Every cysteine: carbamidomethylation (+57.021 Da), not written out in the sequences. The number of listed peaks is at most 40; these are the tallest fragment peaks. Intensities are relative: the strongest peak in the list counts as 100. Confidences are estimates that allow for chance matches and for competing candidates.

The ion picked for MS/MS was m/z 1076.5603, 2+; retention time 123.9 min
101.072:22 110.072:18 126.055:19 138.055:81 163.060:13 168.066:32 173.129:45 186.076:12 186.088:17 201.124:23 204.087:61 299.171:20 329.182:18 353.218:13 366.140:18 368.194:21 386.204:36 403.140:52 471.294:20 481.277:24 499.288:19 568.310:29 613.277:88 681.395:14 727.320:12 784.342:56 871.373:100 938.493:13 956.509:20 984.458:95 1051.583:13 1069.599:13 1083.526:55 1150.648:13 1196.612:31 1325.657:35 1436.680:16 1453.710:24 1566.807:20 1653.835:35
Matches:
1. TVQGLSLQELVLSGNPLHCS	99%
Modifications: only the fixed ones | Monoisotopic mass: 2151.0994 Da | Mass error: +3.1 ppm | Backbone bonds with an ion: 15 of 19 | Organism: Homo sapiens
Ion assignments: {"y8": 871.37, "y9": 984.46, "y5": 613.28, "y7": 784.34, "y10": 1083.53, "y3": 403.14, "a2": 173.13, "b4": 386.20, "y12": 1325.66, "y15": 1653.84, "y11": 1196.61, "b6-H2O": 568.31, "b5-H2O": 481.28, "y13": 1453.71, "b2": 201.12, "Imm-Q": 101.07, "b4-H2O": 368.19, "internal QGL": 299.17, "y14": 1566.81, "a5": 471.29, "b9": 956.51, "b5": 499.29, "b3": 329.18, "Imm-H": 110.07, "internal QG": 186.09, "y13-NH3": 1436.68, "b7-H2O": 681.40, "b10": 1069.60, "b9-H2O": 938.49, "b10-H2O": 1051.58, "b11-H2O": 1150.65, "y6": 727.32}

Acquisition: organism=Homo sapiens. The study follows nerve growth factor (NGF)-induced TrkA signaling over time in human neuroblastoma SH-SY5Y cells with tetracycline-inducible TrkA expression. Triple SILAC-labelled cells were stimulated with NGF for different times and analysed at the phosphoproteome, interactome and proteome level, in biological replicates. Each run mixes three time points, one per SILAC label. Sample details: strain: SH-SY5Y; material: cells; genotype: tetracycline-inducible TrkA expression, induced; treatment: NGF, unstimulated control (SILAC mix); method: Q Exactive, triple SILAC labelling; extract: TrkA interactome pull-down; silac time points: 0, 5, 10 min. Frag. method: HCD.